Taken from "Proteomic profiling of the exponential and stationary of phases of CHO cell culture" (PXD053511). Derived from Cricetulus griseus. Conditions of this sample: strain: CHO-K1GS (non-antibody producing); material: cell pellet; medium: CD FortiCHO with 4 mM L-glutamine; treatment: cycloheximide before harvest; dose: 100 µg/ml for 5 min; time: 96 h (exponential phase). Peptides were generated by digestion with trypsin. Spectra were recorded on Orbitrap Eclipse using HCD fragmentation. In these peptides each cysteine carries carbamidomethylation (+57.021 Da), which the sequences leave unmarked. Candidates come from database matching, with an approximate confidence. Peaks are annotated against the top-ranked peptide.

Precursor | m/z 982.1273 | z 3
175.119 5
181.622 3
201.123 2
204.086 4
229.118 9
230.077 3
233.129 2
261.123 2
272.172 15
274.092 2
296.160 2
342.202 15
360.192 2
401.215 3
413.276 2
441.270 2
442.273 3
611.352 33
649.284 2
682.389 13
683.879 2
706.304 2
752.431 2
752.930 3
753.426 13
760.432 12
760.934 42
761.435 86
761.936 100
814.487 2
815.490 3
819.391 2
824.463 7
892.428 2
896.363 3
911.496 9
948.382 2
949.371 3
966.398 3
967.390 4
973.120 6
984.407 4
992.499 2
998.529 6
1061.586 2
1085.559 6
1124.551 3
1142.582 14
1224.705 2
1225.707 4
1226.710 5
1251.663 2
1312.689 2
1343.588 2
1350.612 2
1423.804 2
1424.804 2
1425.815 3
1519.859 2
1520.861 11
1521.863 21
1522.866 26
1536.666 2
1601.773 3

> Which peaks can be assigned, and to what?
175.119 -> y1+, 272.172 -> y2+, 401.215 -> y3+, 611.352 -> y5+, 682.389 -> y6+, 753.426 -> y7+, 824.463 -> y8+, 911.496 -> y9+, 998.529 -> y10+, 1085.559 -> y11+, 1142.582 -> y12+, 1312.689 -> y14+, 1601.773 -> y17+, 230.077 -> b2+, 984.407 -> b10+, 1343.588 -> b13+, 966.398 -> b10-H2O+, 360.192 -> PYV internal, 649.284 -> PYVSSD internal

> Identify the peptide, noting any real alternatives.
DNFGSSFSAAPYVSSDGLGSSSAAAPLEPR 0.99

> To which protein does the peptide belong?
Cyclin dependent kinase 13 (A0A8C2MQN1), residues 1330 to 1359; number of other genes with the same peptide: 4.